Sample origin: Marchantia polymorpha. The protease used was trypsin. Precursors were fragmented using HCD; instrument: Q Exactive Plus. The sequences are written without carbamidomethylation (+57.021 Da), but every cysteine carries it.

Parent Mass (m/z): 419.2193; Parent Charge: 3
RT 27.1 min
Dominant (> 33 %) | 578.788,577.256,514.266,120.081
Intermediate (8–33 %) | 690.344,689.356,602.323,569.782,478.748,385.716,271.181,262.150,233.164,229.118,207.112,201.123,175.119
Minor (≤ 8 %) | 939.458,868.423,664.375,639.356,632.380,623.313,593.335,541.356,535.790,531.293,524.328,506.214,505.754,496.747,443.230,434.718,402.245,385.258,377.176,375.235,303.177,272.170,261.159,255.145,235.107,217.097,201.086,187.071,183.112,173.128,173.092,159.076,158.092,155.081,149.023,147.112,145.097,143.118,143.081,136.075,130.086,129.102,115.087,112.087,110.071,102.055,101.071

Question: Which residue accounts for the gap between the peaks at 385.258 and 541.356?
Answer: Between the peaks lies a gap of 156.098, matching arginine (R), for which the residue mass is 156.101.

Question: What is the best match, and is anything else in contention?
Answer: VEAADNDRLPR
Posterior probability: 99%

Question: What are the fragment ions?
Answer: 102.055 immonium E; 112.087 immonium R-NH3; 115.087 internal AA-CO; 143.081 internal AA; 158.092 y1-NH3; 159.076 internal AD-CO; 173.092 internal EA-CO; 175.119 y1; 187.071 internal AD; 201.086 internal EA; 201.123 a2; 229.118 b2; 255.145 y2-NH3; 271.181 y4++; 272.170 y2; 385.258 y3; 385.716 y6++; 434.718 y7-NH3++; 443.230 y7++; 478.748 y8++; 505.754 y9-NH3++; 514.266 y9++; 524.328 y4-NH3; 541.356 y4; 569.782 y10-H2O++; 578.788 y10++; 639.356 y5-NH3; 868.423 y7-NH3; 939.458 y8-NH3

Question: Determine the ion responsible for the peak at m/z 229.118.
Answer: The ion b2 accounts for m/z 229.118: the first 2 residues (VE), charge 1+.

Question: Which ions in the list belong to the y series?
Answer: y1, y2, y3, y4, y6, y7, y8, y9 and y10.

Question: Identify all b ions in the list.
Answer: b2.

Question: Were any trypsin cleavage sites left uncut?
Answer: Missed sites: 1, after R8.